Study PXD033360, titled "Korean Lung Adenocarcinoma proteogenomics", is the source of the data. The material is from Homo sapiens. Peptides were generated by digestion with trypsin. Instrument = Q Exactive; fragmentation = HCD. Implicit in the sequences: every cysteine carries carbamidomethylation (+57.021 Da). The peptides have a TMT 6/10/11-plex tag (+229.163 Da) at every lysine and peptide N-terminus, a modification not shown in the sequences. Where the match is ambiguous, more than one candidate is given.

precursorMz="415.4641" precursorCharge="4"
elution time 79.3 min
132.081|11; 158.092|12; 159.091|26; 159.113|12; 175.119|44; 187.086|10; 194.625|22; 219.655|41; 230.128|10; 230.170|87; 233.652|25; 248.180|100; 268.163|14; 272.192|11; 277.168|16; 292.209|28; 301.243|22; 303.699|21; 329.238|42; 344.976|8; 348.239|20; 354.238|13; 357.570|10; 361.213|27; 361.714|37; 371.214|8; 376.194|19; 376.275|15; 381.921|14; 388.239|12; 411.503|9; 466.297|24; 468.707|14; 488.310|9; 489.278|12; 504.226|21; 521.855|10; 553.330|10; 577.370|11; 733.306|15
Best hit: VHSVAWSCDGRR (prob. 99%)
Modified residues: only the fixed ones
Chemical formula: C67[13C]4H112N23[15N]O20S
Monoisotopic mass: 1657.8310 Da
Precursor mass error: -2.2 ppm
Bonds covered: 7 of 11
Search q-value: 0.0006
Neutral mass: 1657.827 Da
Identified fragments: 158.092: y1-NH3, 159.091: immonium W, 175.119: y1, 194.625: y3++, 230.170: cleaved tag, 233.652: b2++, 268.163: b3-H2O++, 277.168: b3++, 301.243: a1, 329.238: b1, 371.214: y3-NH3, 388.239: y3, 466.297: b2, 468.707: y7++, 504.226: y8++, 553.330: b3, 733.306: y6-NH3